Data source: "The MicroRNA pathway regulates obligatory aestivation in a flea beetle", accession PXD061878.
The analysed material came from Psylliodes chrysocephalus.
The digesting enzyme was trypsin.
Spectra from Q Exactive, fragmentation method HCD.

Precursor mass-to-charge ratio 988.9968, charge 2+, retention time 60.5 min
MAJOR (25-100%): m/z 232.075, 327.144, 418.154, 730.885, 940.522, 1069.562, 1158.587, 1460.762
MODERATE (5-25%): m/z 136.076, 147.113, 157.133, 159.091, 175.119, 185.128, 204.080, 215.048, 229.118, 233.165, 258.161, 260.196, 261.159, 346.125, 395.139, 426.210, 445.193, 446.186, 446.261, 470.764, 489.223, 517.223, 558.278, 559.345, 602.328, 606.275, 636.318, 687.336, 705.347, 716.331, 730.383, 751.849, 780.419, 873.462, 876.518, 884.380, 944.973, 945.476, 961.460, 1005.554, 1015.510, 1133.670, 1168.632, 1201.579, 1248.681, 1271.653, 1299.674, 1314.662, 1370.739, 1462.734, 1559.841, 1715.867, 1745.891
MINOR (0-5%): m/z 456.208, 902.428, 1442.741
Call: AC(+57.02)WVPDDKEGFLLGEIK
Reliability: near certain
Mods: carbamidomethylation on C2
Elemental formula: C90H137N21O27S
Mass error: +3.9 ppm
Species: Psylliodes chrysocephalus
Precursor neutral mass: 1975.979 Da
Ions assigned: {"y1": 147.113, "y2": 260.196, "y4": 446.261, "y5": 559.345, "y8": 876.518, "y9": 1005.554, "y11": 1248.681, "y13": 1460.762, "y13^2+": 730.885, "y14": 1559.841, "y14^2+": 780.419, "y15^2+": 873.462, "b2": 232.075, "b3": 418.154, "b4": 517.223, "y13-18": 1442.741, "a2": 204.080, "FL-28 internal": 233.165, "FL internal": 261.159, "C(+57.02)WV internal": 446.186, "PDDK internal": 456.208, "imm(W)": 159.091}